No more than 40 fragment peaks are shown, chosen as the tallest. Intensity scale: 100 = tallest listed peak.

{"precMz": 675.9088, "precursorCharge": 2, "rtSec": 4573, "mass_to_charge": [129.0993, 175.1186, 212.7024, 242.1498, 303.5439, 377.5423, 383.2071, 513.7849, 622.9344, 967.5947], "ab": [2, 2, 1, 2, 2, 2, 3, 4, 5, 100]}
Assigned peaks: 175.1186 y1; 967.5947 y9; 242.1498 int LQ
ID: AALQPVLAEVLAR
Confidence: weak, 60%
Observed mass: 1349.803 Da

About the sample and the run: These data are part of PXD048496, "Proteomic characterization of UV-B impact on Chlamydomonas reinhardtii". Derived from Chlamydomonas reinhardtii. Sample conditions: material: cells, membrane-enriched pellet; treatment: control (UV-B blocked); time: 16 h; medium: High Salt Medium. Proteins were digested with trypsin. Mass spectrometer used: Q Exactive HF.